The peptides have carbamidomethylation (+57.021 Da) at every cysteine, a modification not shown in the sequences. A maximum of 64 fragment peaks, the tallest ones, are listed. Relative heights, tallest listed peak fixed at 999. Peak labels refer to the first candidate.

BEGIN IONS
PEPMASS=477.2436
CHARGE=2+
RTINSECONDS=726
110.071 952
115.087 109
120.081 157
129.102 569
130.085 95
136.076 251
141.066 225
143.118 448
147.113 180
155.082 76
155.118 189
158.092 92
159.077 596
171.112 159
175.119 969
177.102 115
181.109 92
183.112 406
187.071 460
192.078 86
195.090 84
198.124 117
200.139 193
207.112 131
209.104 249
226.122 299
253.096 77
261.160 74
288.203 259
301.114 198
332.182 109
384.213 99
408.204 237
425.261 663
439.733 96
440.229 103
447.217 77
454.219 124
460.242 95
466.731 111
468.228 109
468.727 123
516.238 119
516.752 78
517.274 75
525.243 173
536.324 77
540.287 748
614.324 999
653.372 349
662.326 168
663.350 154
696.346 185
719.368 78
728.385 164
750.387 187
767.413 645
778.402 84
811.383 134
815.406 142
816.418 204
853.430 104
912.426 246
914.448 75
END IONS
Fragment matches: 175.119 -> y1, 288.203 -> y2, 425.261 -> y3, 540.287 -> y4, 653.372 -> y5, 767.413 -> y6, 384.213 -> y6++, 187.071 -> b2, 301.114 -> b3, 158.092 -> y1-NH3, 750.387 -> y6-NH3, 159.077 -> a2, 468.727 -> precursor-NH3++, 110.071 -> Imm-H
Plausible peptides:
  GENLDHLR - 0.99
PTMs: none; Theoretical neutral mass: 952.4726 Da; Precursor error: +0.0 ppm; Share of listed intensity explained: 42%; Bonds covered: 6 of 7; Source protein: Vesicle-associated membrane protein 8 (VAMP8, Q3T0Y8); Location: 37-44; Species: Bos taurus

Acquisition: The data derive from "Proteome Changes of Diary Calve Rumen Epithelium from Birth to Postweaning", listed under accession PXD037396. organism=Bos taurus. Sample details: strain: Holstein; material: rumen epithelium. Digestion was done with trypsin. The measurements used Q Exactive HF as the mass spectrometer and HCD for fragmentation.